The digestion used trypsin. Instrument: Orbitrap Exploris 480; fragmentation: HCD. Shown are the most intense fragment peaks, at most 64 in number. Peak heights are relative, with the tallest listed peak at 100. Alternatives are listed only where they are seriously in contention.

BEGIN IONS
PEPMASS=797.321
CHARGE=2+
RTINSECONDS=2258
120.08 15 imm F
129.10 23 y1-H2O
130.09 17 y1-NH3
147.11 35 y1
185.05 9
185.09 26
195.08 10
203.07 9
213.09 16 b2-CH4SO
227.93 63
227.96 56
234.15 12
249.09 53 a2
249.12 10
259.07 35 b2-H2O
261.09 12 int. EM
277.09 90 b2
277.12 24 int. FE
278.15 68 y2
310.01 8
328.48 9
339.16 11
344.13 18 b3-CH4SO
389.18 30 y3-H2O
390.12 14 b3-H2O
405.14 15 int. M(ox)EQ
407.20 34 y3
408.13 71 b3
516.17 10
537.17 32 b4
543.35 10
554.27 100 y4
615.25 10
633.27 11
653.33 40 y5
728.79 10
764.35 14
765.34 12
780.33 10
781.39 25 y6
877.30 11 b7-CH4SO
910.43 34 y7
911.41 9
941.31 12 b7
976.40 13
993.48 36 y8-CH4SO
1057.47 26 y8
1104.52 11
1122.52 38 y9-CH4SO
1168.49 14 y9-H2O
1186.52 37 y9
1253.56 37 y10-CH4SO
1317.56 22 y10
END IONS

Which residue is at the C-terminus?
Lysine, written K.

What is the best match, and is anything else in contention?
M(ox)EMEM(ox)EQVFEMK (98%)

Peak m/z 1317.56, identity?
Ion: y10. m/z: 1317.56. Corresponds to the last 10 residues (MEMEQVFEMK), charge 1+.

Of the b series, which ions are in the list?
b2, b3, b4 and b7.

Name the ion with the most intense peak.
The ion y4 accounts for m/z 554.27: the last 4 residues (FEMK), charge 1+.

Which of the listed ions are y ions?
y1, y2, y3, y4, y5, y6, y7, y8, y9 and y10.